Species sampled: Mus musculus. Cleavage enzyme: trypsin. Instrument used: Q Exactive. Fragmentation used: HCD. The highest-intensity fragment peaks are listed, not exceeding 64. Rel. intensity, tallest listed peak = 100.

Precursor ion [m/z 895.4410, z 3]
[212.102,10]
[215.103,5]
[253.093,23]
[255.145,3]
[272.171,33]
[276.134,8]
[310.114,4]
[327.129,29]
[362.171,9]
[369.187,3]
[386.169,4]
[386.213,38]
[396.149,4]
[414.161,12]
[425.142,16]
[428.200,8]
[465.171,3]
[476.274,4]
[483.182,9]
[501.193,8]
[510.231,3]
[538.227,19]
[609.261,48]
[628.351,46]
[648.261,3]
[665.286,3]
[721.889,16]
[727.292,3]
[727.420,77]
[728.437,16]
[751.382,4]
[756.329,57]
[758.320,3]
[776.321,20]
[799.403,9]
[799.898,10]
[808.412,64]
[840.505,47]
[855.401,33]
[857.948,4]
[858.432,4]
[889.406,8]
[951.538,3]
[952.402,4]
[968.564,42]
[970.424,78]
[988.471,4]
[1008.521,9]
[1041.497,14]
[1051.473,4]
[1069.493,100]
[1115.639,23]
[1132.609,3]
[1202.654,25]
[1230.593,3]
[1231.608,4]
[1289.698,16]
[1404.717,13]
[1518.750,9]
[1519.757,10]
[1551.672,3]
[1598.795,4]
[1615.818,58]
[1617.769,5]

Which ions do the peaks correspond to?
y2+ (272.171); y3+ (386.213); y4+ (628.351); y5+ (727.420); y6+ (840.505); y7+ (968.564); y8+ (1115.639); y9+ (1202.654); y10+ (1289.698); y11+ (1404.717); y12+ (1518.750); y13+ (1615.818); y13++ (808.412); y14++ (857.948); b2+ (253.093); b3+ (310.114); b4+ (425.142); b5+ (538.227); b6+ (609.261); b7+ (756.329); b8+ (855.401); b8++ (428.200); b9+ (970.424); b10+ (1069.493); y2-NH3+ (255.145); y3-NH3+ (369.187); y7-NH3+ (951.538); y7-NH3++ (476.274); y13-NH3+ (1598.795); y13-H2O++ (799.403); y13-NH3++ (799.898); b10-H2O+ (1051.473); b15-H2O+ (1551.672); a5+ (510.231); a10+ (1041.497); internal PN (212.102); internal VD (215.103); internal FQ (276.134); internal PND (327.129); internal FVD (362.171); internal PNDS (414.161); internal PNDSS (501.193); internal PNDSSF (648.261); y12+ isotope (1519.757)

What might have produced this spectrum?
DHGDLAFVDVPNDSSFQIVK[GG]NPR
How sure: 99%

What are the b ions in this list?
b2, b3, b4, b5, b6, b7, b8, b9 and b10.